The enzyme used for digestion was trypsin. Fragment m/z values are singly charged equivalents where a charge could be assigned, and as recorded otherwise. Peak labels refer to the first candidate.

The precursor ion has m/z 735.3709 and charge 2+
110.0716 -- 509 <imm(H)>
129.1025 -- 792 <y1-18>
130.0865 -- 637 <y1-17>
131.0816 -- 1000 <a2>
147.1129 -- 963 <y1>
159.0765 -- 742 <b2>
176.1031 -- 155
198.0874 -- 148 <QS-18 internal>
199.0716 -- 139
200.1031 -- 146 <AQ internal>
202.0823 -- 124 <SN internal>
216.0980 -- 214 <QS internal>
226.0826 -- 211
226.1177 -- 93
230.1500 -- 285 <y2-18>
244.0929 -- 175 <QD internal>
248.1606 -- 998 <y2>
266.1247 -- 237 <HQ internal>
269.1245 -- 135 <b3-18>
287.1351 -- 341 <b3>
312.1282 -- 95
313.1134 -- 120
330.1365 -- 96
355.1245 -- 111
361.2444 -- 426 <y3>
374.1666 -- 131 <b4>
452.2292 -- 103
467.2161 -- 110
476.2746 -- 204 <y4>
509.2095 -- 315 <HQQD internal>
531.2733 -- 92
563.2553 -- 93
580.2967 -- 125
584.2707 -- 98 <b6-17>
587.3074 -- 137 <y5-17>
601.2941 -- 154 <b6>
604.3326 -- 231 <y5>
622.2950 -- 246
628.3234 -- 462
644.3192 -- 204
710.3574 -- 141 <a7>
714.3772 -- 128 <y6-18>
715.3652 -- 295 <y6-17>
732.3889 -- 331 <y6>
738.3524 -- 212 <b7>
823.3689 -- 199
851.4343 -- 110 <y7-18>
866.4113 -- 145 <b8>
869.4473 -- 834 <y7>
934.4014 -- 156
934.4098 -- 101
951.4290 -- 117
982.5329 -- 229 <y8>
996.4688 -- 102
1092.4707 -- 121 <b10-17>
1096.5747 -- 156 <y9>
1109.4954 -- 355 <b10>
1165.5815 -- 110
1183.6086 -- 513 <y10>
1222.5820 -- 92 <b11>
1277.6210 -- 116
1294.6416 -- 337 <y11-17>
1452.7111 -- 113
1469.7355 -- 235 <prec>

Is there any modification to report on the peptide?
The answer is no.

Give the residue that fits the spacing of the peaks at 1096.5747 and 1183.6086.
The two peaks differ by 87.0339; this matches serine (S), residue mass 87.0320.

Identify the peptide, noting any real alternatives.
SAQSNLHQQDLTK
Confidence: 99%
Also possible: none found

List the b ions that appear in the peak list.
b2, b3, b4, b6, b7, b8, b10 and b11.

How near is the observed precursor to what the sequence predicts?
By calculation the m/z is 735.3708, which means an error of +0.2 ppm.